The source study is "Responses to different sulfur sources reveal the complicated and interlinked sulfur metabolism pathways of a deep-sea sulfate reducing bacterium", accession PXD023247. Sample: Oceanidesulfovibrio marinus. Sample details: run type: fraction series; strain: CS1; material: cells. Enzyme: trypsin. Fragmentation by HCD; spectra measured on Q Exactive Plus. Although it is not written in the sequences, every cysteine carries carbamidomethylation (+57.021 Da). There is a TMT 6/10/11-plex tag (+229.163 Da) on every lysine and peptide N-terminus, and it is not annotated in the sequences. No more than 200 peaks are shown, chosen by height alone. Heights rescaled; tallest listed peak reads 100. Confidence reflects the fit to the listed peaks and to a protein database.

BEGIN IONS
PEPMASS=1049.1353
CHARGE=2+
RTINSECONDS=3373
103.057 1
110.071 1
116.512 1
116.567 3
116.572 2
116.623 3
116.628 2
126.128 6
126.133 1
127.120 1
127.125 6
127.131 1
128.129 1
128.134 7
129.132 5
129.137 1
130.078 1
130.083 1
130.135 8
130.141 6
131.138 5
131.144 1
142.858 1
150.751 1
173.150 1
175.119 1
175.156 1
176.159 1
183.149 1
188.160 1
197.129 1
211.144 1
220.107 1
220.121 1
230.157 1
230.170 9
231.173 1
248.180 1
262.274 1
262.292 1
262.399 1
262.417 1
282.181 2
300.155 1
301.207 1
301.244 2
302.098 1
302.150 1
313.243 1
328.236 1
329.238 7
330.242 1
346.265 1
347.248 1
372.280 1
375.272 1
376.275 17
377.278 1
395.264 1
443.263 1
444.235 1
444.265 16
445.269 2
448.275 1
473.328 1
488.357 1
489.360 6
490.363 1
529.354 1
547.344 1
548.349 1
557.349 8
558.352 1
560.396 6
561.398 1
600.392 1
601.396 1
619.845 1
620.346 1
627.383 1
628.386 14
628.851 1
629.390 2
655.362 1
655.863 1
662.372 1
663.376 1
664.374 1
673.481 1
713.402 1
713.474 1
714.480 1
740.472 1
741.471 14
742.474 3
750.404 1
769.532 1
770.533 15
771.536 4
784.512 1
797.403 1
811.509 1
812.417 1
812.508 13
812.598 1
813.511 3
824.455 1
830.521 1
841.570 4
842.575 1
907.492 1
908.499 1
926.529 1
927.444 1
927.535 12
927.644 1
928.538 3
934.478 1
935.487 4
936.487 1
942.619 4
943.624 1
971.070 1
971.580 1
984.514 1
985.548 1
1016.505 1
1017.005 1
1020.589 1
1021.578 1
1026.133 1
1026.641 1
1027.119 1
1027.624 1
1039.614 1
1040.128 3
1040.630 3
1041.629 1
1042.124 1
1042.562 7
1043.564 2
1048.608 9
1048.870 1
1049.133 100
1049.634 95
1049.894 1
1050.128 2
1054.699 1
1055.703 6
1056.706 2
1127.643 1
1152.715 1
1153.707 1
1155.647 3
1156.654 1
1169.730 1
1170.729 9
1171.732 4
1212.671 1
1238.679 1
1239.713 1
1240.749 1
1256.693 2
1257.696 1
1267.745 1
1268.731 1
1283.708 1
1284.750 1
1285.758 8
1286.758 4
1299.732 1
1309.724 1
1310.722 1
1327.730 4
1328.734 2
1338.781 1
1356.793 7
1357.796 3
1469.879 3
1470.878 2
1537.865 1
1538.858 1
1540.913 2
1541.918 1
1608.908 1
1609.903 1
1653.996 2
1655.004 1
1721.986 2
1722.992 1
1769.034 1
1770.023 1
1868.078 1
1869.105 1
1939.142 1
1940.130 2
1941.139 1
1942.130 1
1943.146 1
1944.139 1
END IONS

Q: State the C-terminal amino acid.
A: Lysine, K.

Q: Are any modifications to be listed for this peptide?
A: Yes (deamidation on N7).

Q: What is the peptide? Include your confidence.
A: VDLALAN[Deamidated]DITAPLAIK
Reliability: very high, 99%

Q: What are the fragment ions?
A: reporter at 126.128 | reporter at 126.133 | reporter at 127.120 | reporter at 127.125 | reporter at 127.131 | reporter at 128.129 | reporter at 128.134 | reporter at 129.132 | reporter at 129.137 | reporter at 130.135 | reporter at 130.141 | reporter at 131.138 | reporter at 131.144 | PL-CO internal at 183.149 | PL internal at 211.144 | tag ion at 230.170 | tag ion M+1 at 231.173 | APL internal at 282.181 | DLA internal at 300.155 | a1 at 301.244 | AN[Deamidated]D internal at 302.098 | b1 at 329.238 | b1 M+1 at 330.242 | y1 at 376.275 | y1 M+1 at 377.278 | PLAI internal at 395.264 | b2 at 444.265 | b2 M+1 at 445.269 | y2 at 489.360 | y2 M+1 at 490.363 | a3 at 529.354 | b3 at 557.349 | b3 M+1 at 558.352 | y3 at 560.396 | y3 M+1 at 561.398 | a4 at 600.392 | a4 M+1 at 601.396 | b4 at 628.386 | b4 M+1 at 629.390 | y4 at 673.481 | a5 at 713.474 | a5 M+1 at 714.480 | b5 at 741.471 | b5 M+1 at 742.474 | y5 at 770.533 | y5 M+1 at 771.536 | a6 at 784.512 | b6 at 812.508 | b6 M+1 at 813.511 | y6 at 841.570 | y6 M+1 at 842.575 | b7 at 927.535 | b7 M+1 at 928.538 | y7 at 942.619 | y7 M+1 at 943.624 | p-H2O(2+) at 1040.128 | p-H2O(2+) M+1 at 1040.630 | b8 at 1042.562 | b8 M+1 at 1043.564 | p(2+) at 1049.133 | p(2+) M+1 at 1049.634 | p(2+) M+2 at 1050.128 | y8 at 1055.703 | y8 M+1 at 1056.706 | a9 at 1127.643 | y9-H2O at 1152.715 | b9 at 1155.647 | b9 M+1 at 1156.654 | y9 at 1170.729 | y9 M+1 at 1171.732 | b10-H2O at 1238.679 | b10 at 1256.693 | b10 M+1 at 1257.696 | y10-H2O at 1267.745 | y10-NH3 at 1268.731 | y10 at 1285.758 | y10 M+1 at 1286.758 | a11 at 1299.732 | b11-H2O at 1309.724 | b11-H2O M+1 at 1310.722 | b11 at 1327.730 | b11 M+1 at 1328.734 | y11-H2O at 1338.781 | y11 at 1356.793 | y11 M+1 at 1357.796 | y12 at 1469.879 | y12 M+1 at 1470.878 | b13 at 1537.865 | b13 M+1 at 1538.858 | y13 at 1540.913 | y13 M+1 at 1541.918 | b14 at 1608.908 | b14 M+1 at 1609.903 | y14 at 1653.996 | y14 M+1 at 1655.004 | b15 at 1721.986 | b15 M+1 at 1722.992 | y15 at 1769.034 | y15 M+1 at 1770.023

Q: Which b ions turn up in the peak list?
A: b1, b2, b3, b4, b5, b6, b7, b8, b9, b10, b11, b13, b14 and b15.

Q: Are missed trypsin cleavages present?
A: No, none.

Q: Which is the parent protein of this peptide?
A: 3-isopropylmalate dehydratase large subunit (leuC, A0A6P1ZH56), residues 29 to 44.

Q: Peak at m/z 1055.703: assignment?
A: The annotation at m/z 1055.703 is y8, which stands for the last 8 residues (ITAPLAIK), charge 1+.